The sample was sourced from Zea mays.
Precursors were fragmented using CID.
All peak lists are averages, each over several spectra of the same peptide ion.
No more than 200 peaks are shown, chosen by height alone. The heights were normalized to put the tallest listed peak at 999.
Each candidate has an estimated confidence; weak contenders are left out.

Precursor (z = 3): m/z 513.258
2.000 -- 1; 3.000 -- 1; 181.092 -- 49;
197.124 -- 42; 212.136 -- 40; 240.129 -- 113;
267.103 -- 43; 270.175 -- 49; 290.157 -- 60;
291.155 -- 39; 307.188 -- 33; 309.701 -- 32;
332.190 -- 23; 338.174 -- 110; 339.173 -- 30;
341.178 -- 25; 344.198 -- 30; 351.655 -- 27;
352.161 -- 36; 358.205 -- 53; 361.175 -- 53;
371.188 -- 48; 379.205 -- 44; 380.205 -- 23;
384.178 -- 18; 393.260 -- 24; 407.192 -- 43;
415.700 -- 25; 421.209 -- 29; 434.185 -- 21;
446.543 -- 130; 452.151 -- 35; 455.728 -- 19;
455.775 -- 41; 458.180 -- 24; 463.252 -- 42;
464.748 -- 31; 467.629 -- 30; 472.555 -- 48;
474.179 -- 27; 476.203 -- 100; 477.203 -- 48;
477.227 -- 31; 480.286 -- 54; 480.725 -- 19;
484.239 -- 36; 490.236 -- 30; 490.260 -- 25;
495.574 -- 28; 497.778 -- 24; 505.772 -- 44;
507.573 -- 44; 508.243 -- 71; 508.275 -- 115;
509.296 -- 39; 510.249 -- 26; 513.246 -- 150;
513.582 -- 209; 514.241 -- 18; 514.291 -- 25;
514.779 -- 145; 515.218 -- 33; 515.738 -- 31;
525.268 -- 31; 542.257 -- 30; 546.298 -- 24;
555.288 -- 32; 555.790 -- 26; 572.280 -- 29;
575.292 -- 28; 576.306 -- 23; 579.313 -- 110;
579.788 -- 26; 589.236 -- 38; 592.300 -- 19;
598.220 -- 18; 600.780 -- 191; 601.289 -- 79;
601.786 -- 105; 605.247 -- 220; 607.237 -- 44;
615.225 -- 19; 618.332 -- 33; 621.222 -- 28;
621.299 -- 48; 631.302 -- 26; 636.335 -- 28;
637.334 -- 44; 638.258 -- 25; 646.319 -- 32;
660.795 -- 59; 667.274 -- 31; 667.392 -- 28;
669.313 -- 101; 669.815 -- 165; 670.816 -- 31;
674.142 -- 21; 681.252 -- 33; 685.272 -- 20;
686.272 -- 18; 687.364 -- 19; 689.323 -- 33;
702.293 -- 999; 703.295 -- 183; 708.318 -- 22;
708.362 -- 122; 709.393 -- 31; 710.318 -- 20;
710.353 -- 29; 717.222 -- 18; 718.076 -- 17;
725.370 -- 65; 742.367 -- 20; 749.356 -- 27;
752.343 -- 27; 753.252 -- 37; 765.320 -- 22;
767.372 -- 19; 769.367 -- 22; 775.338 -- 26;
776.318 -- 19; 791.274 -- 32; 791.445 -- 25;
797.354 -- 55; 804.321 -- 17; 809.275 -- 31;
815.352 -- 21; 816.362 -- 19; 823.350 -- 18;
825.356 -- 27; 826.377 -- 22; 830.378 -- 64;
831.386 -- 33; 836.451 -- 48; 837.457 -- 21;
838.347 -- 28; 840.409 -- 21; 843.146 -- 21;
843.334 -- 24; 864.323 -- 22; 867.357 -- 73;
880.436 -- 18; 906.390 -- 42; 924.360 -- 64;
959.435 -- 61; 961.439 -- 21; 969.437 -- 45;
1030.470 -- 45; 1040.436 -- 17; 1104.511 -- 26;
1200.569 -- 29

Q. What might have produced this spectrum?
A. SLHGLAEKPEDADR (0.99)

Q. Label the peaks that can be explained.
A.
361.175  y3+
181.092  y3++
476.203  y4+
605.247  y5+
702.293  y6+
351.655  y6++
830.378  y7+
415.700  y7++
959.435  y8+
1030.470  y9+
515.738  y9++
572.280  y10++
1200.569  y11+
600.780  y11++
669.313  y12++
446.543  y12+++
484.239  y13+++
338.174  b3+
508.275  b5+
579.313  b6+
290.157  b6++
708.362  b7+
836.451  b8+
458.180  y4-H2O+
685.272  y6-NH3+
407.192  y7-NH3++
660.795  y12-NH3++
490.260  b5-H2O+
480.286  a5+
507.573  precursor-NH3+++
513.246  precursor+++
769.367  precursor++
371.188  int GLAE
379.205  int HGLA
339.173  b3+ 13C
380.205  int HGLA 13C
477.203  y4+ 13C
513.582  precursor+++ 13C
601.289  y11++ 13C
601.786  y11++ 13C2
686.272  y6-NH3+ 13C
703.295  y6+ 13C
831.386  y7+ 13C
837.457  b8+ 13C